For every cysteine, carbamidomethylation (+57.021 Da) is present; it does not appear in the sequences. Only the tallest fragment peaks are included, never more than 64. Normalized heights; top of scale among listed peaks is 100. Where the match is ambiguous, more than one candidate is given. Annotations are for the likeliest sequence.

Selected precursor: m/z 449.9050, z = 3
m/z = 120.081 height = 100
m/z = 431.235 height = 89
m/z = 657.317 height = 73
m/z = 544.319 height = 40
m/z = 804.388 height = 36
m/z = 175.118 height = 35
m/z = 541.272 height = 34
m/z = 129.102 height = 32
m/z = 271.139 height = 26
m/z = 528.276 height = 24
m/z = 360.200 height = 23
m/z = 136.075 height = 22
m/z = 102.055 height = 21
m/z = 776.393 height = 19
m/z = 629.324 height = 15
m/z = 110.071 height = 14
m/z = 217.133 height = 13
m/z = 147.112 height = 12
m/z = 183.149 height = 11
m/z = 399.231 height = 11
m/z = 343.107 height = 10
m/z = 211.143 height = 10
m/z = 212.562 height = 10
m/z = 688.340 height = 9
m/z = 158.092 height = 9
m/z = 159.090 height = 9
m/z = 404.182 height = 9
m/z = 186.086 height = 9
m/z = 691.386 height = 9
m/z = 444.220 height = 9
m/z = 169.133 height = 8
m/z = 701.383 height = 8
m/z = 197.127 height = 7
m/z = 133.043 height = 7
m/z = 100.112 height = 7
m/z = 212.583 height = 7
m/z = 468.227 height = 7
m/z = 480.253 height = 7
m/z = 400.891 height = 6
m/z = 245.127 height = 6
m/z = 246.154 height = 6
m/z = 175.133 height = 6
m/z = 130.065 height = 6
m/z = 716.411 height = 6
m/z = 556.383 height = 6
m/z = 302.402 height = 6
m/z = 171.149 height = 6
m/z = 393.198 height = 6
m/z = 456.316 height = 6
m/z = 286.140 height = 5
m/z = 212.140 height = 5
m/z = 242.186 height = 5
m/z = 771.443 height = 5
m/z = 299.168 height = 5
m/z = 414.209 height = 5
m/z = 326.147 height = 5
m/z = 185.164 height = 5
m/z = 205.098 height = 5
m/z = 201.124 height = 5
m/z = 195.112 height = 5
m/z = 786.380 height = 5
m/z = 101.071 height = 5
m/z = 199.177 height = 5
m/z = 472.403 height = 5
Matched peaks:
175.118 → y1+
246.154 → y2+
360.200 → y3+
431.235 → y4+
544.319 → y5+
691.386 → y6+
399.231 → b3+
528.276 → b4+
657.317 → b5+
804.388 → b6+
158.092 → y1-NH3+
414.209 → y4-NH3+
786.380 → b6-H2O+
629.324 → a5+
776.393 → a6+
186.086 → int. AN
299.168 → int. LAN
102.055 → imm. E
120.081 → imm. F
Proposed peptide: RLEEEFLANAR (high, 99%)
Modifications: none; Theoretical neutral mass: 1346.6943 Da; Intensity explained: 57%; Precursor neutral mass: 1346.693 Da; Order not shown by the fragments: R1-E3

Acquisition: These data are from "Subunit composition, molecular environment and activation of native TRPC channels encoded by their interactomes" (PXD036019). The study's record names Mus musculus and Rattus norvegicus. Recorded for this sample: material: brain plasma membrane-enriched fraction; genotype: TRPC1 knockout; treatment: affinity purification with anti-TRPC1 antibodies (1A+1B); extract: solubilised in ComplexioLyte CL-91. Enzyme: trypsin.